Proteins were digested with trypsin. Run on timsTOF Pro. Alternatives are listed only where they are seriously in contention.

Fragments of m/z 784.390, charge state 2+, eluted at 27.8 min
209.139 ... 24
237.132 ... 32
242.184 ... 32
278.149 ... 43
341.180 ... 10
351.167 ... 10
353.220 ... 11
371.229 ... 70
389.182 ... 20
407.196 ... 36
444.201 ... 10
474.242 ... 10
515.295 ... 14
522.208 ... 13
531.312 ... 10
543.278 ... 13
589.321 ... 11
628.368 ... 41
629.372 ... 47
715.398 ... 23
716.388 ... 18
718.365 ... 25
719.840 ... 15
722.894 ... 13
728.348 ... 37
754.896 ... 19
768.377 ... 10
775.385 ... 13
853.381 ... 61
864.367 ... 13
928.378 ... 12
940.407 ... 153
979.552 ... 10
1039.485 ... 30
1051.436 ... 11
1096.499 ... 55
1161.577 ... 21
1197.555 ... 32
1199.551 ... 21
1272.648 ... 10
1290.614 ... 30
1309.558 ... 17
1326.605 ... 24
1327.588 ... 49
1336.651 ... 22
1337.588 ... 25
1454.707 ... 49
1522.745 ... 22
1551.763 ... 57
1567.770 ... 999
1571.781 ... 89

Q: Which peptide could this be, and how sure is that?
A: IKETGVSPSFDEMK, very strong, 99%

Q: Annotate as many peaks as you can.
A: y(2) at 278.15, y(3) at 407.20, y(7) at 853.38, y(8) at 940.41, y(9) at 1039.49, y(10) at 1096.50, y(11) at 1197.56, y(12) at 1326.61, y(13) at 1454.71, b(2) at 242.18, b(3) at 371.23, b(6) at 628.37, b(7) at 715.40, b(11) at 1161.58, b(12) at 1290.61, y(3)-H2O at 389.18, y(12)-NH3 at 1309.56, b(3)-H2O at 353.22, precursor-H2O++ at 775.39, precursor at 1567.77, GVSP internal at 341.18

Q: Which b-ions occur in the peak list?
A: b2, b3, b6, b7, b11 and b12.

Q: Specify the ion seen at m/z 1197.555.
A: m/z 1197.555 represents y(11), namely the last 11 residues (TGVSPSFDEMK), charge 1+.